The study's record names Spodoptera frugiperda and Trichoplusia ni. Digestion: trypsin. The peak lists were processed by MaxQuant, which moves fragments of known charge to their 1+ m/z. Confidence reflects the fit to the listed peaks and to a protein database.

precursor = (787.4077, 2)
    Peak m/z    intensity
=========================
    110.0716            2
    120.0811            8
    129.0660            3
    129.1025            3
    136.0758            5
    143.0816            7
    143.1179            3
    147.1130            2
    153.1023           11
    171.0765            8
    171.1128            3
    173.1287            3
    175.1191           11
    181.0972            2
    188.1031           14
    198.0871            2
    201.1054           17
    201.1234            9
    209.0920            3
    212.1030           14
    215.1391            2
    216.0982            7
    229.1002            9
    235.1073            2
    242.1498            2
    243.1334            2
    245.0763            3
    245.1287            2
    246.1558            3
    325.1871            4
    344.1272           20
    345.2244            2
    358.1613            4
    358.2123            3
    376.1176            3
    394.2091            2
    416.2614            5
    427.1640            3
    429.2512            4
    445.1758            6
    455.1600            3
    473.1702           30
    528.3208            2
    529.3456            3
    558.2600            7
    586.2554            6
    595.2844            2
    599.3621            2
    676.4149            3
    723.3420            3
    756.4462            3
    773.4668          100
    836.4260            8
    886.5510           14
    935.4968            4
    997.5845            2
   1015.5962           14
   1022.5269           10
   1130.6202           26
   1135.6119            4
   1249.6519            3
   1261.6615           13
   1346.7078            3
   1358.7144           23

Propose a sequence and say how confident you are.
NTPMDEIPFLAVAR
Conf.: high
Other possibilities: none close

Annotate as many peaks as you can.
120.08 = imm. F; 143.12 = int(AV-28); 171.11 = int(AV); 175.12 = y1; 188.10 = a2; 198.09 = b2-18; 201.11 = int(PM-28); 215.14 = int(EI-28); 216.10 = b2; 229.10 = int(PM); 242.15 = int(AVA); 243.13 = int(EI); 245.08 = int(DE); 245.13 = int(PF); 246.16 = y2; 344.13 = int(PMD); 345.22 = y3; 358.16 = int(DEI); 358.21 = int(IPF); 376.12 = int(MDE); 416.26 = y4; 427.16 = b4-17; 429.25 = int(PFLA); 445.18 = int(TPMD); 473.17 = int(PMDE); 528.32 = int(PFLAV); 529.35 = y5; 586.26 = int(PMDEI); 676.41 = y6; 756.45 = y7-17; 773.47 = y7; 886.55 = y8; 997.58 = y9-18; 1015.60 = y9; 1130.62 = y10; 1261.66 = y11; 1358.71 = y12

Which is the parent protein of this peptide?
Serine/arginine repetitive matrix protein 1 (LOC118274723, A0A9R0DCP7, Spodoptera frugiperda), residues 203 to 216; number of other genes with the same peptide: 2.

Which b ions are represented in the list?
b2.

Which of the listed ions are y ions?
y1, y2, y3, y4, y5, y6, y7, y8, y9, y10, y11 and y12.

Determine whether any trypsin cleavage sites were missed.
Zero.